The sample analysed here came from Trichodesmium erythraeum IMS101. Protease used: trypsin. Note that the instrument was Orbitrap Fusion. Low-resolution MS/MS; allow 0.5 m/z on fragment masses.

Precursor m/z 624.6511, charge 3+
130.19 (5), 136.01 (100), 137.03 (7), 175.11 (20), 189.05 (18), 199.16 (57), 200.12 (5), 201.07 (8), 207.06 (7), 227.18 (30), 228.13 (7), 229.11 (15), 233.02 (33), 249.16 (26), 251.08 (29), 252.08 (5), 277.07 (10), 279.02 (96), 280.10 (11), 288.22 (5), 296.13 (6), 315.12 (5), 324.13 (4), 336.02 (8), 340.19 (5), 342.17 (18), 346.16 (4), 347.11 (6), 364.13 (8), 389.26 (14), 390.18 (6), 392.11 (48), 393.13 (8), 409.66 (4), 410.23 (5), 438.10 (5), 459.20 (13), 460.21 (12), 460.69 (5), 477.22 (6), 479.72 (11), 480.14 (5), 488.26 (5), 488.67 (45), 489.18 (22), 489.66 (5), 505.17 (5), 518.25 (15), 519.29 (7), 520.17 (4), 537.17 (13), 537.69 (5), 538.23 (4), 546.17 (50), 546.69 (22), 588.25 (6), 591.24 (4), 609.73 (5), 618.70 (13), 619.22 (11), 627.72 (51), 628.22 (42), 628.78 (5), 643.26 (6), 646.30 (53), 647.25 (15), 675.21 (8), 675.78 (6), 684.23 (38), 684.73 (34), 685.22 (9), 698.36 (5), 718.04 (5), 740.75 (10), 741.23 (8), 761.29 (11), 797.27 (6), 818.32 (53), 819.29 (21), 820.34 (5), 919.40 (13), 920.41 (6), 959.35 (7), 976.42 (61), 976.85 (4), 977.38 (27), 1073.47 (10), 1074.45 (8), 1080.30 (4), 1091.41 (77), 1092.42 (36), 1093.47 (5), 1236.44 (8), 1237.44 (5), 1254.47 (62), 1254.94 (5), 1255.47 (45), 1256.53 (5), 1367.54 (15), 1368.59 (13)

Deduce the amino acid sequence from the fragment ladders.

At charge 3+, a precursor m/z of 624.6511 gives a neutral mass of 1870.931 Da.

y ions read from the C-terminal end; the starting point is water plus a proton (19.018):
y1 175.11: +156.09 = R
y2 288.22: +113.11 = L/I
y3 389.26: +101.04 = T
y4 518.25: +128.99 = E
y5 646.30: +128.05 = K/Q
y6 761.29: +114.99 = D
y7 818.32: +57.03 = G
y8 919.40: +101.08 = T
y9 976.42: +57.02 = G
y10 1091.41: +114.99 = D
y11 1254.47: +163.06 = Y
y12 1367.54: +113.07 = L/I
The whole peptide (MH+) lies 504.40 above the last y ion, matching a gap of unknown composition

Stepping through the b ions from the N-terminus, beginning from a proton (1.007):
b2 279.02: +278.01 = a gap consistent with D + Y, or F + M, or M + M(+15.99)
b3 392.11: +113.09 = L/I
b4 505.17: +113.06 = L/I

Partial sequence: <278.01>LLLYDGTGD(K/Q)ETLR. Any L could be I.

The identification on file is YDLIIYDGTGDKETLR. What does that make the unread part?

YD accounts for the 278.01 gap (calc. 278.090).
Peptide mass: 1870.931 Da (calculated).

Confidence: confident, 99%
What each peak is: 136.01 (immonium Y), 279.02 (b2), 1091.41 (y10), 1254.47 (y11), 976.42 (y9), 646.30 (y5), 818.32 (y7), 627.72 (y11++), 546.17 (y10++), 392.11 (b3), 488.67 (y9++), 684.23 (y12++), 1092.42 (y10 isotope), 251.08 (a2), 819.29 (y7 isotope), 175.11 (y1), 647.25 (y5 isotope), 518.25 (y4), 1367.54 (y12), 389.26 (y3), 537.17 (y10-H2O++), 919.40 (y8), 1368.59 (y12 isotope), 761.29 (y6), 479.72 (y9-H2O++), 740.75 (y13++), 1073.47 (y10-H2O), 675.21 (y12-H2O++), 364.13 (a3), 1074.45 (y10-H2O isotope), 393.13 (b3 isotope), 959.35 (y9-NH3), 519.29 (y4 isotope), 797.27 (y14++), 920.41 (y8 isotope), 505.17 (b4), 288.22 (y2), 409.66 (y7++)